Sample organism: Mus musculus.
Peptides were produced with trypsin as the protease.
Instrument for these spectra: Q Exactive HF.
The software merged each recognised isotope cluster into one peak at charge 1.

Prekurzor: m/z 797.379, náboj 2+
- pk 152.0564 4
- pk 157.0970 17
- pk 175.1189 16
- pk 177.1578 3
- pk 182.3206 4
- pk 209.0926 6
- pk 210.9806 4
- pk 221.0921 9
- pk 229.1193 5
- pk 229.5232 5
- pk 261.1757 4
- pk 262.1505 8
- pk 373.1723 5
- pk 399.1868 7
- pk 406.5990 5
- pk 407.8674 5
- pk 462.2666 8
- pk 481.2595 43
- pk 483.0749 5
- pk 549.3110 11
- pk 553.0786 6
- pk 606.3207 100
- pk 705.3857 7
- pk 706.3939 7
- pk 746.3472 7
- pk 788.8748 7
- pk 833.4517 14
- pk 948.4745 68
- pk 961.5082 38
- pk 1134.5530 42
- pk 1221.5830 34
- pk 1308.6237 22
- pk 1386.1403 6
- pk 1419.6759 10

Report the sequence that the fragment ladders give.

For the precursor at m/z 797.379 in charge state 2+, the neutral mass is 1592.743 Da.

y series (read from the C-terminus; start 19.018, water plus a proton):
y1 175.1189: +156.1011 = R
y2 262.1505: +87.0316 = S
y4 462.2666: +200.1161 = a gap (could be L/I + S, or T + V, in either order)
y6 606.3207: +144.0541 = a gap (could be G + S, in either order)
y7 705.3857: +99.0650 = V
y8 833.4517: +128.0660 = Q
y9 948.4745: +115.0228 = D
y10 1134.5530: +186.0785 = W
y11 1221.5830: +87.0300 = S
y12 1308.6237: +87.0407 = S
Whole peptide (MH+) minus the last y ion: 285.13 = a gap (could be E + R, in either order)

Here is the b series, read from the N-terminus and starting from a proton (1.007):
b? 157.0970: +156.0897 = a gap (could be R, or G + V, in either order)
b? 373.1723: +216.0753 = a gap (could be C + L/I, or D + T, or E + S, in either order)

Given the precursor mass, the b ion at 157.0970 and the y ion at 1308.6237 break bonds that are 129.04 apart: E

Partial sequence: {156.0897}ESSWDQV{144.0541}{200.1161}SR.

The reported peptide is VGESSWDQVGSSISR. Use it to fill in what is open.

VG weighs 156.090, for the gap of 156.0897.
GS weighs 144.053, for the gap of 144.0541.
SI weighs 200.116, for the gap of 200.1161.
The peptide's calculated mass is 1592.743 Da.

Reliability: 99%
Peak assignments:
ion	m/z
b2	157.0970
y1	175.1189
y2	262.1505
b4	373.1723
y4	462.2666
y6	606.3207
y7	705.3857
y8	833.4517
y9	948.4745
y10	1134.5530
y11	1221.5830
y12	1308.6237